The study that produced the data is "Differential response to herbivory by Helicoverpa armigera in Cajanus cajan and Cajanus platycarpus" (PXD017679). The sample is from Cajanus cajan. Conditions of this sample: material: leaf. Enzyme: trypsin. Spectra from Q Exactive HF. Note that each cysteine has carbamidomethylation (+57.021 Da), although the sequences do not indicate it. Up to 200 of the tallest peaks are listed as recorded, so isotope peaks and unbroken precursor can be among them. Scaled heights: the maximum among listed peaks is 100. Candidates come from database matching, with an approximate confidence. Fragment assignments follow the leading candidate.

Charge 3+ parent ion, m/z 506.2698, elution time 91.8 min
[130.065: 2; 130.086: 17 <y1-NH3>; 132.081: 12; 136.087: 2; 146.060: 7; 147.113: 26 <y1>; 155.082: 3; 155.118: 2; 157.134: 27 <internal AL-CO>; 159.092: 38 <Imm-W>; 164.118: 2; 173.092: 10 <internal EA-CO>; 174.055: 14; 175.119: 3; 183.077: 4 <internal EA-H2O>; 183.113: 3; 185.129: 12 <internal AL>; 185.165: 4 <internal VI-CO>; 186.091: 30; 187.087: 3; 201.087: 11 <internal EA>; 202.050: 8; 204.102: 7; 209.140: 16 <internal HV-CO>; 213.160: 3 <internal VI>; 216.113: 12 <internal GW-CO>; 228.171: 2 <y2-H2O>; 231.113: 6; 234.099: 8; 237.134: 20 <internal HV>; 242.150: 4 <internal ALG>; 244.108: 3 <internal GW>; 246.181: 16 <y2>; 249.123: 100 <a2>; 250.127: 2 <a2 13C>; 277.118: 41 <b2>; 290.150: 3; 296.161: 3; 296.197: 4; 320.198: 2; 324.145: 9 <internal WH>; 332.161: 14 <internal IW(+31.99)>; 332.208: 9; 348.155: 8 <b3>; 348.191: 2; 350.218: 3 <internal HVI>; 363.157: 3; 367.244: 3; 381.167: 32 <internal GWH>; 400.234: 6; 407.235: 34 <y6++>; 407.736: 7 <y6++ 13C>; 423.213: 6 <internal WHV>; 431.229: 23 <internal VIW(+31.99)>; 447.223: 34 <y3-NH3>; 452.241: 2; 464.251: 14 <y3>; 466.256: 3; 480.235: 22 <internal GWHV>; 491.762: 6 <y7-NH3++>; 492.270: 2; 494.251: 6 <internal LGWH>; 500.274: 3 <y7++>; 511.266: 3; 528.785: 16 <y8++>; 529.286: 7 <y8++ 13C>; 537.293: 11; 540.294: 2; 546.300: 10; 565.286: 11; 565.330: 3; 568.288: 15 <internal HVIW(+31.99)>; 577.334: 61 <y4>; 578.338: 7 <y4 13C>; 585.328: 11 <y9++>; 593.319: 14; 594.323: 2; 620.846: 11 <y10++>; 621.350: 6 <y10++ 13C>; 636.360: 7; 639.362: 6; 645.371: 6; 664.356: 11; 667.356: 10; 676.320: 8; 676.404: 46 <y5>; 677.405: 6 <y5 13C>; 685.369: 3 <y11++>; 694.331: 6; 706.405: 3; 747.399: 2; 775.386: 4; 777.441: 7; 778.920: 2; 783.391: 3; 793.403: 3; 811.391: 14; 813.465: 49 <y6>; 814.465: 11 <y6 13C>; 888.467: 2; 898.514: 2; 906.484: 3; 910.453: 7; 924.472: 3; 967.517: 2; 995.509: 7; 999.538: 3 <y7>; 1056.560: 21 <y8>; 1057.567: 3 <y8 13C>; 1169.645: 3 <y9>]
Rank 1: FEALGWHVIW(+31.99)VK (90%)
Formula: C75H105N17O17 | Calculated mass: 1515.7874 Da | Precursor mass error: +0.1 ppm | Intensity explained: 73% | Cleavages seen: 11 of 11 | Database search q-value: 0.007 | Source protein: transketolase (KK1_031309, A0A151RWZ7) | Location: 287-298 | Taxon: Cajanus cajan